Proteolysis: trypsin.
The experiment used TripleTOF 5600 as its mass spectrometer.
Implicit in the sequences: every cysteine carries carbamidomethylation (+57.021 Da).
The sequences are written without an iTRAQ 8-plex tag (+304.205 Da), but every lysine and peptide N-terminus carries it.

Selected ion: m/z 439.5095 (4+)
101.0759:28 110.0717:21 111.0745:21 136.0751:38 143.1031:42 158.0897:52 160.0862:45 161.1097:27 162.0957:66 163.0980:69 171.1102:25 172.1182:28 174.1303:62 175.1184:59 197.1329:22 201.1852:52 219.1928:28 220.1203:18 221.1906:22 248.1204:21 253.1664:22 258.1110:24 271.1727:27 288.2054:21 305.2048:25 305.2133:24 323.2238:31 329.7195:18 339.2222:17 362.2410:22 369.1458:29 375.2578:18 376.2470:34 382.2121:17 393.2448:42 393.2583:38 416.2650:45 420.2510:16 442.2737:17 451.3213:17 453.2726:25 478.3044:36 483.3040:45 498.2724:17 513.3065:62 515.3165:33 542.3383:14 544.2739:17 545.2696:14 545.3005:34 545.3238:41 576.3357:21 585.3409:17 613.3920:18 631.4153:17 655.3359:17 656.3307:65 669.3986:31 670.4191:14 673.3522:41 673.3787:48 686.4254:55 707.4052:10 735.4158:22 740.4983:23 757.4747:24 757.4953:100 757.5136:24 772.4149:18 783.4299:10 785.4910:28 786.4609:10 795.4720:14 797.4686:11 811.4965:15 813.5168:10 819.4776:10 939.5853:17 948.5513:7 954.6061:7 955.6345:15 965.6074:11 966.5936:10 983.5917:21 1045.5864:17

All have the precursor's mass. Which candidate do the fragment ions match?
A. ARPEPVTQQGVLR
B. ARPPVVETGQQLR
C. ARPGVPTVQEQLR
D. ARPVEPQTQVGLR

Choice C, ARPGVPTVQEQLR. b and y ions that find a matching peak: 3 for A, 4 for B, 10 for C and 3 for D.

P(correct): 0.99
Labelled peaks:
mz,ion
757.4953,a5
656.3307,y5-NH3
175.1184,y1
686.4254,b4
158.0897,y1-NH3
416.2650,y3
483.3040,b7-H2O²⁺
393.2448,b5²⁺
673.3522,y5
376.2470,b1
545.3005,y4
515.3165,b2-NH3
669.3986,b4-NH3
785.4910,b5
271.1727,y2-NH3
305.2133,tag ion
288.2054,y2
983.5917,b7